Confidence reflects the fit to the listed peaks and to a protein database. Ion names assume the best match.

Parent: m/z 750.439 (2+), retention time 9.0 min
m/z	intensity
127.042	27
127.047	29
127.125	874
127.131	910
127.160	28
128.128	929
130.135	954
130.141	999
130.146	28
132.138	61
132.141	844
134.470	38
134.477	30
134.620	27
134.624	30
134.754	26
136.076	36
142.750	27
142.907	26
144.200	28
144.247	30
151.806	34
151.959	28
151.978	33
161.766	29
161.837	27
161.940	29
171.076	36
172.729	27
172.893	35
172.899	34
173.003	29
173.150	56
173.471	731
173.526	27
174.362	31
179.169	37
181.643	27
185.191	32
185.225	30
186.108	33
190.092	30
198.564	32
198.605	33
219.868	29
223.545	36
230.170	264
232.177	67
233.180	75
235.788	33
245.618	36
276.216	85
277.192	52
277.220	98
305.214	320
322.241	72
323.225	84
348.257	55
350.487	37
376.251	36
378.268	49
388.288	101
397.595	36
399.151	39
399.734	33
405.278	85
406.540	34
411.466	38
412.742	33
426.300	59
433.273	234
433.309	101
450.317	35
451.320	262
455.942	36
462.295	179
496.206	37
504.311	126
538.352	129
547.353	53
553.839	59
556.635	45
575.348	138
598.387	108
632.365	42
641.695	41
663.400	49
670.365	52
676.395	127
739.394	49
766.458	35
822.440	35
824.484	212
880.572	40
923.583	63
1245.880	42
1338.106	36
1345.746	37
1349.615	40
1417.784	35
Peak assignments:
cleaved tag 305.214
y1 451.320
b1 433.273
y4 824.484
b3 575.348
b4 676.395
b2 504.311
y2 598.387
y1-H2O 433.309
a1 405.278
a3 547.353
y4++ 412.742
Assignment: [iTRAQ8plex]-QAATPEFK[iTRAQ8plex] 90%
Modifications: an iTRAQ 8-plex tag on the N-terminus and an iTRAQ 8-plex tag on K8 | Elemental formula: C54[13C]14H110N16[15N]2O19 | Calculated mass: 1498.8605 Da | Bond coverage: 6 of 7 | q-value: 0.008 | Protein match: Serine hydroxymethyltransferase, cytosolic (SHM2, P37291) | Taxon: Saccharomyces cerevisiae | Neutral mass: 1498.863 Da

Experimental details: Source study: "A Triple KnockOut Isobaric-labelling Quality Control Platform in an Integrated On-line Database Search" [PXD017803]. Organism(s): Saccharomyces cerevisiae. Enzymatic digestion was performed using trypsin. Fragmentation | HCD.